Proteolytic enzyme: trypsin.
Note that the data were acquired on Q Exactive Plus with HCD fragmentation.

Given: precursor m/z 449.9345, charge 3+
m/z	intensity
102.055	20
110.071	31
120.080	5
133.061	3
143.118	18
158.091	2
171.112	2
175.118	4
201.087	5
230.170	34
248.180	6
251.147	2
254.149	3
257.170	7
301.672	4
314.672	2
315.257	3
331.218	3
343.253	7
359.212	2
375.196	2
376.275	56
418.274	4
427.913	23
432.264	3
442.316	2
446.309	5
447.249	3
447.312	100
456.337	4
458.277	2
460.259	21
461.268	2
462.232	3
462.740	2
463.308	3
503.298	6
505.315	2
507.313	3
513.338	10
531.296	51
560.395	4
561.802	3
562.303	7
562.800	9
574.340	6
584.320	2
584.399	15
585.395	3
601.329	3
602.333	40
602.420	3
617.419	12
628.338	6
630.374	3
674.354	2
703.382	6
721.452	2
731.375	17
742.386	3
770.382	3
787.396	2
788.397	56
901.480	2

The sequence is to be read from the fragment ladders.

Precursor record: m/z 449.9345 | charge 3+ | neutral mass 1346.782 Da.

y ions read from the C-terminal end; the starting point is water plus a proton (19.018):
y1 376.275: +357.257 = K(+229.16)
y2 447.312: +71.037 = A
y3 560.395: +113.083 = L/I
y4 617.419: +57.024 = G
The whole peptide (MH+) lies 730.37 above the last y ion, matching a gap of unknown composition

b ions: N-terminus first, starting mass one proton (1.007):
b1 331.218: +330.211 = T with the terminal +229.16
b2 460.259: +129.041 = E
b3 531.296: +71.037 = A
b4 602.333: +71.037 = A
b5 731.375: +129.042 = E
b6 788.397: +57.022 = G
b7 901.480: +113.083 = L/I
What remains between the final b ion and the whole peptide (MH+, less water)? 428.30 = possibly A + K(+229.16) (order not shown)

This spectrum was matched to (+229.16)-TEAAEGIAK(+229.16), which has a computed mass of 1346.781 Da. The masses do not tell L from I, so that choice is not read from the ladders.

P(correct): 99%
Fragment matches:
ion	m/z
y2+	447.31
y1+	376.28
b6+	788.40
b3+	531.30
b4+	602.33
tag ion	230.17
b2+	460.26
E immonium	102.06
int. GI-CO	143.12
b5+	731.38
y4+	617.42
a4+	574.34
a3+	503.30
a5+	703.38
int. EA	201.09
y3+	560.40
a2+	432.26
b1+	331.22
b6-H2O+	770.38
int. GI	171.11
b7+	901.48
b4-H2O+	584.32